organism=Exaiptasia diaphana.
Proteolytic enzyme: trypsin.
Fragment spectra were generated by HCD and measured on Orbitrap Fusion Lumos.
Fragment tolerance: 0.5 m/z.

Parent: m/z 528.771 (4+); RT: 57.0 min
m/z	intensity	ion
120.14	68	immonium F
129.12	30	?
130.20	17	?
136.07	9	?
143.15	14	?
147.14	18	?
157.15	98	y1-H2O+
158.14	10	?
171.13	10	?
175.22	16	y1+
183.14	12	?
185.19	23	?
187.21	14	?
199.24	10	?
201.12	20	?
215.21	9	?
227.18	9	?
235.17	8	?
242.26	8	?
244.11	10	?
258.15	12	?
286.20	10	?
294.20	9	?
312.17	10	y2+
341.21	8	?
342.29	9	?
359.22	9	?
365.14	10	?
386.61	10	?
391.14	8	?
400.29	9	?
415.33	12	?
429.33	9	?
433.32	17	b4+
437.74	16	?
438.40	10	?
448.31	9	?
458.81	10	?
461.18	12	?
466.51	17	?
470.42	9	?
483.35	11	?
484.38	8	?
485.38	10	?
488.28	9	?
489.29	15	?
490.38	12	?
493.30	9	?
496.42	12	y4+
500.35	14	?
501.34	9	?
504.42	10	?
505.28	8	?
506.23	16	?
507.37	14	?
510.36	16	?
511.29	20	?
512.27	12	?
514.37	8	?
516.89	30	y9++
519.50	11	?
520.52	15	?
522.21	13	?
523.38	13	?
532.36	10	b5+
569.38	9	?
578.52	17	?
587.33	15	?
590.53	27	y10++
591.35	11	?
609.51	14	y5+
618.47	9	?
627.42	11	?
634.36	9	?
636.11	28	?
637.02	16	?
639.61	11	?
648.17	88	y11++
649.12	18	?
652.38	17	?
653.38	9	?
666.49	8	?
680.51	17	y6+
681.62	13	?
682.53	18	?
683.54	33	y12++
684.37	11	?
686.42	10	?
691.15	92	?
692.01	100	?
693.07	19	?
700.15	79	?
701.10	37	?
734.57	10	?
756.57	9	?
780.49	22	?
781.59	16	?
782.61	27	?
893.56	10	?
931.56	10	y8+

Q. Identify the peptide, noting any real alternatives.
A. FGLDVNTADFTGH[Carbamidomethyl]ALALHR
Match probability: 0.90